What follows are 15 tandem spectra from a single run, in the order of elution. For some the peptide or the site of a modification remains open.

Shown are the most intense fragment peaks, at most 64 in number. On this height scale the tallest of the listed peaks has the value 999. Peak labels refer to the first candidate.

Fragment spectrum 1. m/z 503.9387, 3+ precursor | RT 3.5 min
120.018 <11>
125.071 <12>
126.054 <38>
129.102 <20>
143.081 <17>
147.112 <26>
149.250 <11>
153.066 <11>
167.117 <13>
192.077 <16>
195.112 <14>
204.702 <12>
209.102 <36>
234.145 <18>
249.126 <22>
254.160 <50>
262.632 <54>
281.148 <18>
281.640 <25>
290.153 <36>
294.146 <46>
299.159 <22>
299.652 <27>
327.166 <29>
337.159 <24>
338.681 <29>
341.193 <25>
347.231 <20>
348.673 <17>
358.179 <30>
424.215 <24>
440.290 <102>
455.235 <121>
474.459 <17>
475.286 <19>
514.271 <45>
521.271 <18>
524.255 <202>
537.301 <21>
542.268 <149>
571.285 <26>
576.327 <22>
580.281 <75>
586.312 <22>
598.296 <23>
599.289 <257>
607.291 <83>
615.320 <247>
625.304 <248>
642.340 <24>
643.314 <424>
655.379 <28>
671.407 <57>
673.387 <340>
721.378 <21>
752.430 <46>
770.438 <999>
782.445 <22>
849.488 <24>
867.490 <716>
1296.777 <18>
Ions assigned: 147.112 = y1 +K, 234.145 = y2 +S, 347.231 = y3 +L, 475.286 = y4 +Q, 576.327 = y5 +T, 673.387 = y6 +P, 770.438 = y7 +P, 867.490 = y8 +P, 254.160 = b2 +RP, 341.193 = b3 +S, 455.235 = b4 +N, 542.268 = b5 +S, 643.314 = b6 +T, 129.102 = y1-H2O, 655.379 = y6-H2O, 752.430 = y7-H2O, 524.255 = b5-H2O, 262.632 = b5-H2O++, 625.304 = b6-H2O, 514.271 = a5, 615.320 = a6, 167.117 = internal PP-CO, 195.112 = internal PP, 327.166 = internal PTQ, 424.215 = internal PPTQ, 521.271 = internal PPPTQ, 537.301 = internal PPTQL
Proposed sequence: RPSNSTPPPTQLSK (secure, 99%)
Theoretical neutral mass: 1508.7947 Da
Mass error: -0.3 ppm
Neutral mass: 1508.794 Da

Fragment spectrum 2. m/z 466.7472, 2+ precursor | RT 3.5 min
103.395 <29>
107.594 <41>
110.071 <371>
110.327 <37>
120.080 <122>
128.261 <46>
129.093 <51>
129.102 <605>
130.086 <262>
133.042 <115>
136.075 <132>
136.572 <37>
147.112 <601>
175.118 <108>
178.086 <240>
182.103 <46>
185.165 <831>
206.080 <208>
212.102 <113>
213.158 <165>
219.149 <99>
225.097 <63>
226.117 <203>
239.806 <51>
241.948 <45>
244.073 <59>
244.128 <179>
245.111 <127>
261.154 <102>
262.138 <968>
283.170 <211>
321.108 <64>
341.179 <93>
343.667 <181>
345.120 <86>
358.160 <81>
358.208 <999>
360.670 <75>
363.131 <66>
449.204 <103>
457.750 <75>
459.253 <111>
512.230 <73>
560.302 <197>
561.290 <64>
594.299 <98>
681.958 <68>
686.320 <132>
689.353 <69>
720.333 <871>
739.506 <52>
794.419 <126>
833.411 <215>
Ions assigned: 147.112 = y1 +K, 261.154 = y2 +N, 358.208 = y3 +P, 459.253 = y4 +T, 560.302 = y5 +T, 720.333 = y6 +C(cam), 360.670 = y6++, 833.411 = y7 +L, 213.158 = b2 +VL, 129.102 = y1-H2O, 130.086 = y1-NH3, 244.128 = y2-NH3, 341.179 = y3-NH3, 185.165 = a2, 212.102 = internal PN, 345.120 = internal C(cam)TT-H2O, 363.131 = internal C(cam)TT, 133.042 = imm. C(cam)
Proposed sequence: VLC(cam)TTPNK (secure, 99%)
Theoretical neutral mass: 931.4797 Da
Mass error: +0.2 ppm
Neutral mass: 931.480 Da

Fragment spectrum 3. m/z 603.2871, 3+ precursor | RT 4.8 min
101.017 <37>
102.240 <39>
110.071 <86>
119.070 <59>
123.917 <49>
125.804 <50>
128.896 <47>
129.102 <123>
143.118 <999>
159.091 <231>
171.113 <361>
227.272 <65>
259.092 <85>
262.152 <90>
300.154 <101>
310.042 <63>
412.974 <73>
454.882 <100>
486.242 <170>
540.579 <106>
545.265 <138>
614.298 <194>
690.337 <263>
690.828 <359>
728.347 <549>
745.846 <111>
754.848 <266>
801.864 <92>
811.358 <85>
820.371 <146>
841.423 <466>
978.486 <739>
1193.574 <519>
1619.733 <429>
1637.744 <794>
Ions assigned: 262.152 = y2 +SR, 486.242 = y4 +SH, 614.298 = y6 +GA, 728.347 = y7 +N, 841.423 = y8 +I, 978.486 = y9 +H, 1193.574 = y11 +SQ, 690.337 = y12++ +W, 754.848 = y13++ +E, 1637.744 = y14 +E, 171.113 = b2 +VA, 300.154 = b3 +E, 545.265 = y10-NH3++, 745.846 = y13-H2O++, 1619.733 = y14-H2O, 143.118 = a2, 259.092 = internal EE, 110.071 = imm. H, 159.091 = imm. W
Proposed sequence: VAEEWSQHINGASHSR (secure, 99%)
Theoretical neutral mass: 1806.8398 Da
Mass error: -0.2 ppm
Neutral mass: 1806.839 Da

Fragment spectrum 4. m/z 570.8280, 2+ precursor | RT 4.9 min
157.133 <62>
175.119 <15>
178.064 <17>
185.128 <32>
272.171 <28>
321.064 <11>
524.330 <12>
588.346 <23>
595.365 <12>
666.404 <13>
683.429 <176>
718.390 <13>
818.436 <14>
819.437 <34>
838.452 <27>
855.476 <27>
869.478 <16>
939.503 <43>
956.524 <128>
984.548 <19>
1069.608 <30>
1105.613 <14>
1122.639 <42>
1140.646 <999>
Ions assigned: 175.119 = y1 +R, 272.171 = y2 +P, 956.524 = y9, 185.128 = b2 +LA, 869.478 = b9, 939.503 = y9-NH3, 157.133 = a2, 1140.646 = precursor
Proposed sequence: LAGTLERGAPR (favoured, 80%); else LATGLERGAPR (outside chance, 5%)
Neutral mass: 1139.641 Da

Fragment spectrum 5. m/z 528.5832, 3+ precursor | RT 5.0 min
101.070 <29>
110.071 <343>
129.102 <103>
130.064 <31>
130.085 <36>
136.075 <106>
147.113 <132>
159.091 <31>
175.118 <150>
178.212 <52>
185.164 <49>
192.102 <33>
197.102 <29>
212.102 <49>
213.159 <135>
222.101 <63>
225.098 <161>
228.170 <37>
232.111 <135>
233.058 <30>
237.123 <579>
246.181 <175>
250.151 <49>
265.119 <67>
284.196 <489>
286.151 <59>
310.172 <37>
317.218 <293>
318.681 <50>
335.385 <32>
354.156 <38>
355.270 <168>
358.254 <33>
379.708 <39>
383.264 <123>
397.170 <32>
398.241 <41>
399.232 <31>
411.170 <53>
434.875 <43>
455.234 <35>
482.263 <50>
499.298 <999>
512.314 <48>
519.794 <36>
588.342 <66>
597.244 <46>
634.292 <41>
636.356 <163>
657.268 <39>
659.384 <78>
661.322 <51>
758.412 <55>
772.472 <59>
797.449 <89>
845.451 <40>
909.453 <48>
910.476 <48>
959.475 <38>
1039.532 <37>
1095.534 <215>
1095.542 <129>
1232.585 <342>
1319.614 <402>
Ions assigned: 175.118 = y1 +R, 499.298 = y4 +PNL, 250.151 = y4++, 636.356 = y5 +H, 318.681 = y5++, 909.453 = y7 +SW, 455.234 = y7++, 1095.534 = y9 +GE, 1232.585 = y10 +H, 1319.614 = y11 +S, 265.119 = b2 +TY, 482.263 = y4-NH3, 310.172 = y5-NH3++, 657.268 = b6-H2O, 237.123 = a2, 197.102 = internal SH-CO, 212.102 = internal PN, 225.098 = internal SH, 110.071 = imm. H, 136.075 = imm. Y, 159.091 = imm. W
Proposed sequence: TYSHGESWHPNLR (secure, 99%)
Theoretical neutral mass: 1582.7277 Da
Mass error: +0.1 ppm
Neutral mass: 1582.728 Da

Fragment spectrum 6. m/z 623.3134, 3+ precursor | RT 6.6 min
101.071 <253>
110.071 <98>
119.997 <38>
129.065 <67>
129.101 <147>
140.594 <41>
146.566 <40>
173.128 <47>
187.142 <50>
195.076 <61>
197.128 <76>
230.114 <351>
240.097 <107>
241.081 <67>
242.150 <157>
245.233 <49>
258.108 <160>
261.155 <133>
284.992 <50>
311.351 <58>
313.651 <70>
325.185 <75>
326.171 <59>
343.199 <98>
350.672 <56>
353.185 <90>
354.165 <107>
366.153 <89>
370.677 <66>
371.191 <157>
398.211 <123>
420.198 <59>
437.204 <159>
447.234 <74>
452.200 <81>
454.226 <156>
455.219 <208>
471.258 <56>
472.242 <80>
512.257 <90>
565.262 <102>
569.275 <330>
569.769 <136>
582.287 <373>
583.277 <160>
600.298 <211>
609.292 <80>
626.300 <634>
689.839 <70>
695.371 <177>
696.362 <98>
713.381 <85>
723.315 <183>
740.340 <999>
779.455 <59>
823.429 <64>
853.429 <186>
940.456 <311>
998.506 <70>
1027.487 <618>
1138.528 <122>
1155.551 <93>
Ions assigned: 261.155 = y3 +GGK, 398.211 = y4 +H, 512.257 = y6 +GG, 569.275 = y7 +G, 626.300 = y8 +G, 313.651 = y8++, 740.340 = y9 +N, 370.677 = y9++, 853.429 = y10 +L, 940.456 = y11 +S, 1027.487 = y12 +S, 1155.551 = y13 +Q, 258.108 = b2 +QE, 371.191 = b3 +L, 472.242 = b4 +T, 600.298 = b5 +Q, 713.381 = b6 +I, 129.101 = y1-H2O, 723.315 = y9-NH3, 1138.528 = y13-NH3, 569.769 = y13-NH3++, 689.839 = y15-H2O++, 240.097 = b2-H2O, 241.081 = b2-NH3, 353.185 = b3-H2O, 354.165 = b3-NH3, 454.226 = b4-H2O, 455.219 = b4-NH3, 582.287 = b5-H2O, 583.277 = b5-NH3, 695.371 = b6-H2O, 696.362 = b6-NH3, 823.429 = b7-H2O, 101.071 = a1, 230.114 = a2, 343.199 = a3, 242.150 = internal QI, 471.258 = internal TQIQ, 110.071 = imm. H
Proposed sequence: QELTQIQSSLNGGGGHGGK (secure, 99%)
Theoretical neutral mass: 1866.9184 Da
Mass error: -0.0 ppm
Neutral mass: 1866.918 Da

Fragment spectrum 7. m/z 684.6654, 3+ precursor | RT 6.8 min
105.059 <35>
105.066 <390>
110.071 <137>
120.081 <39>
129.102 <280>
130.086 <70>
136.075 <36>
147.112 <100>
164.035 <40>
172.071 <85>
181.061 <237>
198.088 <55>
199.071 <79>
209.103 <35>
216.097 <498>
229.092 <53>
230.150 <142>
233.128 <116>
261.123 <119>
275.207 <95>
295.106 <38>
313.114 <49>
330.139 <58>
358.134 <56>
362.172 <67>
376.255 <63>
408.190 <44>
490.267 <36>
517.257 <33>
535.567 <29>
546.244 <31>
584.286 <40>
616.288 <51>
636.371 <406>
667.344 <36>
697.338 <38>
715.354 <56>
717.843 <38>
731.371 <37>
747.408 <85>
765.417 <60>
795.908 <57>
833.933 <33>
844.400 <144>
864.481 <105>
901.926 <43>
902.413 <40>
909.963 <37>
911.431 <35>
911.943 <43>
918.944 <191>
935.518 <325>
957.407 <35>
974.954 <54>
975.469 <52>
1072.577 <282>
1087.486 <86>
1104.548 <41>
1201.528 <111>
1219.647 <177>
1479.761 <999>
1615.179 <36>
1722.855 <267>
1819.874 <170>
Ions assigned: 147.112 = y1 +K, 275.207 = y2 +K, 376.255 = y3 +T, 636.371 = y5 +PY, 765.417 = y6 +E, 864.481 = y7 +V, 935.518 = y8 +A, 1072.577 = y9 +H, 1219.647 = y10 +F, 1479.761 = y12 +PY, 1722.855 = y15 +GGE, 918.944 = y16++ +N, 216.097 = b2 +SQ, 330.139 = b3 +N, 129.102 = y1-H2O, 130.086 = y1-NH3, 747.408 = y6-H2O, 1819.874 = y16-NH3, 198.088 = b2-H2O, 199.071 = b2-NH3, 313.114 = b3-NH3, 172.071 = internal NG, 209.103 = internal HA, 229.092 = internal NGG, 230.150 = internal TK, 233.128 = internal PY-CO, 261.123 = internal PY, 358.134 = internal NGGE, 362.172 = internal PYT, 408.190 = internal PYF, 490.267 = internal PYTK, 616.288 = internal PYFHA, 715.354 = internal PYFHAV, 110.071 = imm. H, 120.081 = imm. F, 136.075 = imm. Y
Proposed sequence: SQNGGEPYFHAVEPYTKK (secure, 99%)
Theoretical neutral mass: 2050.9749 Da
Mass error: -0.2 ppm
Neutral mass: 2050.974 Da

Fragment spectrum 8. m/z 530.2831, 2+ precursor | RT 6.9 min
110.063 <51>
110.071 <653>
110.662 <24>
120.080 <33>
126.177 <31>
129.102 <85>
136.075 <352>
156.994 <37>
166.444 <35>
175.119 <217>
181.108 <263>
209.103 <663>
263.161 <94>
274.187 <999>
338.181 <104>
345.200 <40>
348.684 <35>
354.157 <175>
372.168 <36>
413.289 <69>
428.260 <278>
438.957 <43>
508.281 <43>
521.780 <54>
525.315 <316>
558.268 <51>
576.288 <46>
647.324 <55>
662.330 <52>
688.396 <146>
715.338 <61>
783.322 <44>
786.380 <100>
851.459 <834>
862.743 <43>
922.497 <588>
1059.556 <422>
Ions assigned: 175.119 = y1 +R, 274.187 = y2 +V, 688.396 = y6, 851.459 = y7 +Y, 922.497 = y8 +A, 209.103 = b2 +HA, 372.168 = b3 +Y, 558.268 = b5 +SV, 786.380 = b7 +LD, 354.157 = b3-H2O, 181.108 = a2, 1059.556 = precursor, 110.071 = imm. H, 136.075 = imm. Y
Proposed sequence: HAYSVLDVR (secure, 99%)
Theoretical neutral mass: 1058.5509 Da
Mass error: +0.7 ppm
Neutral mass: 1058.552 Da

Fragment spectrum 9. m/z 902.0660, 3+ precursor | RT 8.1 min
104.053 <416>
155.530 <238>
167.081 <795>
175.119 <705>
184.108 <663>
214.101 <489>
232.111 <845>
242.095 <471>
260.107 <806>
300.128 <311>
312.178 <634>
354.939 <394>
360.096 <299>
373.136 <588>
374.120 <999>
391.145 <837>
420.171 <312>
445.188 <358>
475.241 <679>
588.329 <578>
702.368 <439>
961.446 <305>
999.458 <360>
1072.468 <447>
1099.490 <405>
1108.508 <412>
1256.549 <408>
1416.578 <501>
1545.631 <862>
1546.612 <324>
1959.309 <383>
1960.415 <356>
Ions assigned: 175.119 = y1 +R, 312.178 = y2 +H, 475.241 = y3 +Y, 588.329 = y4 +L, 702.368 = y5 +N, 999.458 = y7 +C(cam)H, 1256.549 = y9 +QE, 1416.578 = y10 +C(cam), 1545.631 = y11 +E, 1072.468 = y17++, 260.107 = b2 +QM, 391.145 = b3 +M, 1099.490 = y18-NH3++, 242.095 = b2-H2O, 373.136 = b3-H2O, 374.120 = b3-NH3, 232.111 = a2, 300.128 = internal GNQ, 104.053 = imm. M
Proposed sequence: QMMVASGNQLVEC(cam)QEC(cam)HNLYHR (secure, 99%)
Theoretical neutral mass: 2703.1774 Da
Mass error: -0.5 ppm
Neutral mass: 2703.176 Da

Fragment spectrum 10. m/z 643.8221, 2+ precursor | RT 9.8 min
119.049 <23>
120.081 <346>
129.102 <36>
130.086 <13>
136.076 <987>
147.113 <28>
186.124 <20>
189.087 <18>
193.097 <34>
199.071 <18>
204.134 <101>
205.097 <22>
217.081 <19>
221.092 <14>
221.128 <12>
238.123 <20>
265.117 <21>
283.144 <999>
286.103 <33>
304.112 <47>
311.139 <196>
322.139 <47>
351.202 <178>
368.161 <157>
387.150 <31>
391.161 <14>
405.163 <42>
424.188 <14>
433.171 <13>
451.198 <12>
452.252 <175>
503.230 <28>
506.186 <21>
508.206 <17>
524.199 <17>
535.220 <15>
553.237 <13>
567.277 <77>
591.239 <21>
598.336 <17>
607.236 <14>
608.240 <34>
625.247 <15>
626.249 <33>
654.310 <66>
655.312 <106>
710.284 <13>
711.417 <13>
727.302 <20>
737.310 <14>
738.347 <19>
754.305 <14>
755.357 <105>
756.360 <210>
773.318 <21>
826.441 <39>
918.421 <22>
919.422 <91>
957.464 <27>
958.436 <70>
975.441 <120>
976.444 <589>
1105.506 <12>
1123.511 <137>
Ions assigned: 147.113 = y1 +K, 598.336 = y5, 711.417 = y6 +L, 826.441 = y7 +D, 957.464 = y8 +M, 217.081 = b2 +ES, 129.102 = y1-H2O, 130.086 = y1-NH3, 199.071 = b2-H2O, 1123.511 = b10-NH3, 189.087 = a2
Proposed sequence: ESLMDLSHLNK (probable, 90%)
Theoretical neutral mass: 1285.6336 Da
Mass error: -3.1 ppm
Neutral mass: 1285.630 Da

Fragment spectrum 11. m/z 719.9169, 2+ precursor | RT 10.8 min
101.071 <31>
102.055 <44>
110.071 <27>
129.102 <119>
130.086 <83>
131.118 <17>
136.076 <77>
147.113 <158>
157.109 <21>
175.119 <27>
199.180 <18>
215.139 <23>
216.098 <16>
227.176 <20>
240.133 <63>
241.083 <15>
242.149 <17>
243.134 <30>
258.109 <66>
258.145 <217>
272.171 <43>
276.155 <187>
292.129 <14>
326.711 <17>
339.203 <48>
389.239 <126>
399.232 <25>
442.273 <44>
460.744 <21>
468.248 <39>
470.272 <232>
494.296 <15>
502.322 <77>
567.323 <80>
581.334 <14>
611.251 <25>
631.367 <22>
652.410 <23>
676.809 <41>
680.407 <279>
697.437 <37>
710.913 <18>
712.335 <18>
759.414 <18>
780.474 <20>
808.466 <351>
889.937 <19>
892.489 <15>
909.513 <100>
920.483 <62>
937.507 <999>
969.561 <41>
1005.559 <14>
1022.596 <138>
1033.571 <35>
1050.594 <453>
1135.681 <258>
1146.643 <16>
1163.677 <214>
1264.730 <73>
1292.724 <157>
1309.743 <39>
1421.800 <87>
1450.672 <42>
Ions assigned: 147.113 = y1 +K, 276.155 = y2 +E, 389.239 = y3 +I, 502.322 = y4 +L, 631.367 = y5 +E, 969.561 = y8 +PLQ, 399.232 = b3 +REL, 470.272 = b4 +A, 567.323 = b5 +P, 680.407 = b6 +L, 808.466 = b7 +Q, 937.507 = b8 +E, 1050.594 = b9 +L, 1163.677 = b10 +I, 1292.724 = b11 +E, 129.102 = y1-H2O, 130.086 = y1-NH3, 258.145 = y2-H2O, 920.483 = b8-NH3, 460.744 = b8-NH3++, 1033.571 = b9-NH3, 1146.643 = b10-NH3, 442.273 = a4, 652.410 = a6, 780.474 = a7, 909.513 = a8, 1022.596 = a9, 1135.681 = a10, 1264.730 = a11, 710.913 = precursor-H2O++, 199.180 = internal LI-CO, 215.139 = internal EL-CO, 227.176 = internal LI, 242.149 = internal LQ, 243.134 = internal EL, 258.109 = internal QE, 339.203 = internal PLQ, 468.248 = internal PLQE, 101.071 = imm. Q, 102.055 = imm. E
Proposed sequence: RELAPLQELIEK (secure, 99%)
Theoretical neutral mass: 1437.8191 Da
Mass error: +0.1 ppm
Neutral mass: 1437.819 Da

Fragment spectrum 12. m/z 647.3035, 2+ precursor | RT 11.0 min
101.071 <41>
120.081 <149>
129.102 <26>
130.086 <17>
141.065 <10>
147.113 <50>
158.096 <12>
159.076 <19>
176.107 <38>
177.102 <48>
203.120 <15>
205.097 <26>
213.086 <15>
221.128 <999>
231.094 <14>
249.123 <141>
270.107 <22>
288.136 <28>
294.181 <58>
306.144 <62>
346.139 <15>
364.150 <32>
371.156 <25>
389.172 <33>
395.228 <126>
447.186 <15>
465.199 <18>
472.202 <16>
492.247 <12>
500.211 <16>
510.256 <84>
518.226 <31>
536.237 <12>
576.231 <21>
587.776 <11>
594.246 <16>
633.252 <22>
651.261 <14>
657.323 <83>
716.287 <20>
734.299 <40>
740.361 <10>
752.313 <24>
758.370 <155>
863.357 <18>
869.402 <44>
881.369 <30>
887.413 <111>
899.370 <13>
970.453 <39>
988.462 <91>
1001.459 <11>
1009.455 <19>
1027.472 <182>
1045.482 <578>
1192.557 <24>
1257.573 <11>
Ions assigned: 147.113 = y1 +K, 294.181 = y2 +F, 1045.482 = y9, 1192.557 = y10 +F, 249.123 = b2 +TF, 492.247 = b5 +VSG, 129.102 = y1-H2O, 130.086 = y1-NH3, 465.199 = y8-NH3++, 1027.472 = y9-H2O, 587.776 = y10-H2O++, 221.128 = a2, 120.081 = imm. F
Proposed sequence: TFVSGSEEYFK (secure, 98%)
Theoretical neutral mass: 1292.5925 Da
Mass error: -0.0 ppm
Neutral mass: 1292.592 Da

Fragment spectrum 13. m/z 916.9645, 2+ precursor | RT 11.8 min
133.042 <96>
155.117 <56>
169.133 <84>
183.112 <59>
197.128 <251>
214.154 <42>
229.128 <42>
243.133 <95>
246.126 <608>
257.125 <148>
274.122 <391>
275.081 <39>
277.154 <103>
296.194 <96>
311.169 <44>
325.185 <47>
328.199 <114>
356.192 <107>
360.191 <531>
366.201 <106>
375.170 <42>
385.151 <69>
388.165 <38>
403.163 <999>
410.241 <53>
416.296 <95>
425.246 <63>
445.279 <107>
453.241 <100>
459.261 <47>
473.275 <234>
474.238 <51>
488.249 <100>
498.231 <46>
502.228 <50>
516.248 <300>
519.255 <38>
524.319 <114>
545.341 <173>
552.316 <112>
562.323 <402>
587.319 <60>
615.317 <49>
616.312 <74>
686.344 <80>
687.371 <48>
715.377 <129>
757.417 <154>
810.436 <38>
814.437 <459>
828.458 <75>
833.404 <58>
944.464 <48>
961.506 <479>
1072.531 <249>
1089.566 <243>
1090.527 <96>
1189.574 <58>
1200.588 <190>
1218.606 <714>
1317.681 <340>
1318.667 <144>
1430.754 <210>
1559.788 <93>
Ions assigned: 416.296 = y3 +LRK, 545.341 = y4 +E, 757.417 = y6 +PD, 814.437 = y7 +G, 961.506 = y8 +F, 1089.566 = y9 +Q, 1218.606 = y10 +E, 1317.681 = y11 +V, 1430.754 = y12 +L, 1559.788 = y13 +E, 274.122 = b2 +C(cam)L, 403.163 = b3 +E, 516.248 = b4 +L, 615.317 = b5 +V, 1072.531 = y9-NH3, 1200.588 = y10-H2O, 385.151 = b3-H2O, 498.231 = b4-H2O, 133.042 = a1, 246.126 = a2, 375.170 = a3, 488.249 = a4, 587.319 = a5, 243.133 = internal LE
Proposed sequence: C(cam)LELVEQFGPDELRK (secure, 99%)
Theoretical neutral mass: 1831.9138 Da
Mass error: +0.3 ppm
Neutral mass: 1831.914 Da

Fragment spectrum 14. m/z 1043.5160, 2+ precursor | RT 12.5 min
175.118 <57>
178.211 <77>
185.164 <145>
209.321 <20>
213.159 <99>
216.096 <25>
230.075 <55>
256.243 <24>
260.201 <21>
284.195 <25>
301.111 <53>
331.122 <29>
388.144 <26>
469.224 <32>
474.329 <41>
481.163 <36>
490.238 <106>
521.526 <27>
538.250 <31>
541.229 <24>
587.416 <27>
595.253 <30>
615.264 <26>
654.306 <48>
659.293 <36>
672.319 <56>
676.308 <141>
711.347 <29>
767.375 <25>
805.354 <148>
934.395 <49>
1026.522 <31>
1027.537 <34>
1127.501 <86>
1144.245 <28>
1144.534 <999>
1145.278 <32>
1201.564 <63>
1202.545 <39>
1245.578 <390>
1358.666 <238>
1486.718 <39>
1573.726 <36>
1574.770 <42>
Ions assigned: 175.118 = y1 +R, 490.238 = y4 +SNN, 676.308 = y5 +W, 805.354 = y6 +E, 934.395 = y7 +E, 1144.534 = y9 +PL, 1245.578 = y10 +T, 1358.666 = y11 +L, 1486.718 = y12 +Q, 213.159 = b2 +LV, 284.195 = b3 +A, 1127.501 = y9-NH3, 185.164 = a2, 216.096 = internal SQ, 230.075 = internal ND, 301.111 = internal AND, 331.122 = internal DSQ, 388.144 = internal ANDS, 469.224 = internal PLEE
Proposed sequence: LVANDSQLTPLEEWSNNR (secure, 99%)
Theoretical neutral mass: 2085.0127 Da
Mass error: +2.3 ppm
Neutral mass: 2085.017 Da

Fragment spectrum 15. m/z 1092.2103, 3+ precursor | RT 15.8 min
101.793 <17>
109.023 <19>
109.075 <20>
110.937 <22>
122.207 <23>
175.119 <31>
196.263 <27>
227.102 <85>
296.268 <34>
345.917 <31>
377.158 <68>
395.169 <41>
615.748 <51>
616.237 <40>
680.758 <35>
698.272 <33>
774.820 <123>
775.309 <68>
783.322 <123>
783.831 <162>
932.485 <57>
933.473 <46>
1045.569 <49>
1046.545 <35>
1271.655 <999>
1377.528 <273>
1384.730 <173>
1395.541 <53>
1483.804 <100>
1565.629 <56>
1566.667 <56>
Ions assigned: 175.119 = y1 +R, 932.485 = y9, 1045.569 = y10 +I, 1271.655 = y12 +PE, 1384.730 = y13 +I, 1483.804 = y14 +V, 395.169 = b3 +HEQ, 1395.541 = b12, 698.272 = b12++, 1565.629 = b14 +LG, 783.322 = b14++, 377.158 = b3-H2O, 1377.528 = b12-H2O, 774.820 = b14-NH3++, 227.102 = internal PE, 783.831 = b14++ iso1
Proposed sequence: HEQPDNNNDTTELGILVIPEISVTNVAGER (probable, 90%)
Theoretical neutral mass: 3273.6113 Da
Mass error: -0.7 ppm
Neutral mass: 3273.609 Da

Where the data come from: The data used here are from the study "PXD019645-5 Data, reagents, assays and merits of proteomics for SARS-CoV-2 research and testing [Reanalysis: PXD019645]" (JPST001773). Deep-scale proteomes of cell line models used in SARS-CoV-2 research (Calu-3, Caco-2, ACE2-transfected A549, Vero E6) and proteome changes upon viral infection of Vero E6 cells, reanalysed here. Proteolysis: trypsin. Acquisition was done on Orbitrap Fusion Lumos.